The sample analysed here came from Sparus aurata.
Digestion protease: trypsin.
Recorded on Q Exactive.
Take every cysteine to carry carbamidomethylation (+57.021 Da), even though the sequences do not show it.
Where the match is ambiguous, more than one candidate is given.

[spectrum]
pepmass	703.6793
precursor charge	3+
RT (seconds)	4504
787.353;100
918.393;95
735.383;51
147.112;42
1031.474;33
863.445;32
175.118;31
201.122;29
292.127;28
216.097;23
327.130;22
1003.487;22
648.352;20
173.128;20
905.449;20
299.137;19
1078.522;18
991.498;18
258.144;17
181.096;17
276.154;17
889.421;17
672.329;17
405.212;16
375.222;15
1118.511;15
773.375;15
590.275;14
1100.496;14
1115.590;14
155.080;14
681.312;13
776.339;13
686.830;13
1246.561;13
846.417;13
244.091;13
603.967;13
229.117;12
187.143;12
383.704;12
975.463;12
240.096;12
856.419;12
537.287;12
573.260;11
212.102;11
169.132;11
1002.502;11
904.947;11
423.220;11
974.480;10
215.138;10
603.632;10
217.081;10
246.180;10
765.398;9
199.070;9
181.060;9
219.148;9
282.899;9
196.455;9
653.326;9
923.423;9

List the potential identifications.
SAREEVDMLSQQSSSVVEK (99%)

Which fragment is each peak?
147.112 -> y1+ +K, 276.154 -> y2+ +E, 375.222 -> y3+ +V, 648.352 -> y6+ +SSV, 735.383 -> y7+ +S, 863.445 -> y8+ +Q, 991.498 -> y9+ +Q, 1078.522 -> y10+ +S, 573.260 -> b5+, 672.329 -> b6+ +V, 787.353 -> b7+ +D, 918.393 -> b8+ +M, 1031.474 -> b9+ +L, 1118.511 -> b10+ +S, 1246.561 -> b11+ +Q, 258.144 -> y2-H2O+, 846.417 -> y8-NH3+, 423.220 -> y8-H2O++, 974.480 -> y9-NH3+, 1100.496 -> b10-H2O+, 1003.487 -> a9+, 173.128 -> int. LS-CO, 201.122 -> int. LS, 216.097 -> int. SQ, 229.117 -> int. EV

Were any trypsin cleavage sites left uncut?
Total missed: 1 (after R3).